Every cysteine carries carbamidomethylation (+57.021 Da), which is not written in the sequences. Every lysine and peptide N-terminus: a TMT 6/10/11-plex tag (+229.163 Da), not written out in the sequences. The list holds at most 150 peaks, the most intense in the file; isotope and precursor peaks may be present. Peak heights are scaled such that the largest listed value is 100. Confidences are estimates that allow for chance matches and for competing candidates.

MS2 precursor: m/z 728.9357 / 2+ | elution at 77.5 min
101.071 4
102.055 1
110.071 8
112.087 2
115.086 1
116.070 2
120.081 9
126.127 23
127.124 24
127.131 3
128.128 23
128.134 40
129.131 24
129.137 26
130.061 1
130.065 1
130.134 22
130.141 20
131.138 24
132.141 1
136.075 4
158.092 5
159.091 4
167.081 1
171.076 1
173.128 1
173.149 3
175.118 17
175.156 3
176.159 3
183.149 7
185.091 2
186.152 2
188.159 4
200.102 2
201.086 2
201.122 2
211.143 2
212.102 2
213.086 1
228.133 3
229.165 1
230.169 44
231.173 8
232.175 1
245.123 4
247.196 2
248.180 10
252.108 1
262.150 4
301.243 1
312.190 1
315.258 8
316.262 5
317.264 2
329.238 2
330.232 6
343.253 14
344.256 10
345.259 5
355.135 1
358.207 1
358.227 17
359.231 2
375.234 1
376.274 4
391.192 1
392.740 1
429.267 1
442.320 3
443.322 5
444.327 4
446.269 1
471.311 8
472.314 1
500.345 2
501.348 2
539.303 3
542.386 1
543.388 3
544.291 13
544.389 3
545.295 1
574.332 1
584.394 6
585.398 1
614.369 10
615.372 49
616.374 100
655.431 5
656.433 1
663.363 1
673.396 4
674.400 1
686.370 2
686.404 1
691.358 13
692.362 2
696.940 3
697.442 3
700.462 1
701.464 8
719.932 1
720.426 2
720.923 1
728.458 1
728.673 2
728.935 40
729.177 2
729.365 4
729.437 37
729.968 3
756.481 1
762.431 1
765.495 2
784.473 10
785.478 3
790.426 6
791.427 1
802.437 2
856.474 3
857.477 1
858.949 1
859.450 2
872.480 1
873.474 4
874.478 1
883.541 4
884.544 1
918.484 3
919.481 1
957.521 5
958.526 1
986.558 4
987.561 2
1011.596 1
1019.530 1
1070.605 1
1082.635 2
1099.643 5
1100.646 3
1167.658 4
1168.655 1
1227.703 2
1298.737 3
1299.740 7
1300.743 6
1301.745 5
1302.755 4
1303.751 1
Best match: QLLAEVQALSR
Confidence: near certain
Intensity explained: 53%; Source protein: Coiled-coil domain-containing protein 88B (Ccdc88b, Q4QRL3); Residues: 1249-1259; Measured neutral mass: 1455.857 Da
Peak assignments: 101.071: immonium Q; 102.055: immonium E; 112.087: immonium R-NH3; 126.127: tag reporter; 127.124: tag reporter; 127.131: tag reporter; 128.128: tag reporter; 128.134: tag reporter; 129.131: tag reporter; 129.137: tag reporter; 130.134: tag reporter; 130.141: tag reporter; 131.138: tag reporter; 132.141: tag reporter iso1; 158.092: y1-NH3; 175.118: y1; 230.169: tag ion; 231.173: tag ion iso1; 232.175: tag ion iso2; 245.123: y2-NH3; 262.150: y2; 330.232: a1; 358.207: y3-NH3; 358.227: b1; 359.231: b1 iso1; 375.234: y3; 446.269: y4; 471.311: b2; 472.314: b2 iso1; 574.332: y5; 584.394: b3; 585.398: b3 iso1; 655.431: b4; 656.433: b4 iso1; 673.396: y6; 674.400: y6 iso1; 719.932: p-H2O 2+; 720.426: p-NH3 2+; 720.923: p-NH3 2+ iso1; 728.935: p 2+; 729.437: p 2+ iso1; 756.481: a5; 784.473: b5; 785.478: b5 iso1; 802.437: y7; 873.474: y8; 874.478: y8 iso1; 883.541: b6; 884.544: b6 iso1; 986.558: y9; 987.561: y9 iso1; 1011.596: b7; 1082.635: b8; 1099.643: y10; 1100.646: y10 iso1

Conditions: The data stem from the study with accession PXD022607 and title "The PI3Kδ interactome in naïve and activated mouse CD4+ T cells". The origin of the sample is Mus musculus. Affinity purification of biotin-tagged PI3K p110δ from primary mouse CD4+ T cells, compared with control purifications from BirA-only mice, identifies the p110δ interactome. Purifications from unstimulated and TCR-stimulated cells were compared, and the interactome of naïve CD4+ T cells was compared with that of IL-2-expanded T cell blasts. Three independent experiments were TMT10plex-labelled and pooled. Conditions of this sample: material: CD4+ T cell blasts; extract: streptavidin affinity purification; mixed: p110δ-AviTag vs control pull-down, unstimulated vs TCR-stimulated. Proteolytic enzyme: trypsin. Fragmentation by HCD; spectra measured on Q Exactive Plus.